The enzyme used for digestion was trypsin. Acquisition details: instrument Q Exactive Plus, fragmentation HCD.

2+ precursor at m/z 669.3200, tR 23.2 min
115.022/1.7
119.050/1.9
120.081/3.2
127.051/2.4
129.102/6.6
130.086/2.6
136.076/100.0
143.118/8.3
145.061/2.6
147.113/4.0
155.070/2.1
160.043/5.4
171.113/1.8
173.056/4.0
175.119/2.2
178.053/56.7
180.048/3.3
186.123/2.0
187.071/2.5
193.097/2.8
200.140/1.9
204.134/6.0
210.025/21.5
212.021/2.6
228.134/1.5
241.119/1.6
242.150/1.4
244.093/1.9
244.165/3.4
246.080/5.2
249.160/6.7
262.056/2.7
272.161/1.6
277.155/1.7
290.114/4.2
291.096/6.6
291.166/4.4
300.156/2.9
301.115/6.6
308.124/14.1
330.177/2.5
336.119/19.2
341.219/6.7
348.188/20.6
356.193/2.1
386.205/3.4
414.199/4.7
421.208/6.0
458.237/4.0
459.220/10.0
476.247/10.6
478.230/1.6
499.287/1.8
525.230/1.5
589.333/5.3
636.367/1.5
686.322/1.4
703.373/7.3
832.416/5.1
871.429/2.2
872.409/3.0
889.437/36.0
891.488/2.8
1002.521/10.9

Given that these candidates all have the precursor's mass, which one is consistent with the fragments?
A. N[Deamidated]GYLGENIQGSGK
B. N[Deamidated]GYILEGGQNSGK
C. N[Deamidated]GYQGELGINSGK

Chosen: A (N[Deamidated]GYLGENIQGSGK).

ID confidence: almost certain
Matched peaks: 147.113: y1, 204.134: y2, 291.166: y3, 348.188: y4, 476.247: y5, 589.333: y6, 703.373: y7, 832.416: y8, 889.437: y9, 1002.521: y10, 173.056: b2, 336.119: b3, 129.102: y1-H2O, 130.086: y1-NH3, 186.123: y2-H2O, 330.177: y4-H2O, 458.237: y5-H2O, 459.220: y5-NH3, 871.429: y9-H2O, 872.409: y9-NH3, 145.061: a2, 308.124: a3, 143.118: int LG-CO, 171.113: int LG, 187.071: int GE, 200.140: int NI-CO, 228.134: int NI, 242.150: int IQ, 244.093: int EN, 249.160: int YL-CO, 277.155: int YL, 300.156: int LGE, 301.115: int GEN, 356.193: int NIQ, 386.205: int IQGS, 414.199: int LGEN, 136.076: imm(Y)